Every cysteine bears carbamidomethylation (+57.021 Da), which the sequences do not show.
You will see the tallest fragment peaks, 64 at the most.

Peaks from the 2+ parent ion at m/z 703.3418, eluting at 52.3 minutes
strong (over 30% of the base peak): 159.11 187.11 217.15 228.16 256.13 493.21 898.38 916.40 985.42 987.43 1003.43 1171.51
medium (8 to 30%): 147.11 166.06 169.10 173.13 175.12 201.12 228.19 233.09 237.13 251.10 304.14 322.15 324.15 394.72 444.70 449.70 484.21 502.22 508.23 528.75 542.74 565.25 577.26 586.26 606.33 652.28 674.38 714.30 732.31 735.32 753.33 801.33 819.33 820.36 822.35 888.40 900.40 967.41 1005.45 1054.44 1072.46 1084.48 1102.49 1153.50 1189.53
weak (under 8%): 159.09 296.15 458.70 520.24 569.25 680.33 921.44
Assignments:
y2: 217.15
b3: 322.15
b4: 508.23
b5: 565.25
b6: 652.28
b7: 753.33
b8: 916.40
b8^2+: 458.70
b9: 1003.43
b9^2+: 502.22
b10: 1102.49
b11: 1189.53
b3-H2O: 304.14
b7-H2O: 735.32
b8-H2O: 898.38
b8-H2O^2+: 449.70
b9-H2O: 985.42
b9-H2O^2+: 493.21
b10-H2O: 1084.48
b10-H2O^2+: 542.74
b11-H2O: 1171.51
b11-H2O^2+: 586.26
a8: 888.40
int SV-CO: 159.11
int SV-H2O: 169.10
int SV: 187.11
int YS-H2O: 233.09
int YS: 251.10
int HW-CO: 296.15
int HW: 324.15
Sequence: SPHWGSTYSVSVV [99%]
Modified residues: none | Mass error: +1.2 ppm | Bond coverage: 9 of 12 | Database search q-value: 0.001 | Protein match: Prostaglandin-H2 D-isomerase (PTGDS, P41222) | Measured neutral mass: 1404.669 Da | Order not fixed by the main ion series: S1-H3

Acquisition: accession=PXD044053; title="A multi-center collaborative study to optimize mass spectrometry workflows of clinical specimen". The sample analysed here came from Homo sapiens. Digestion was done with trypsin. Fragmentation type: HCD.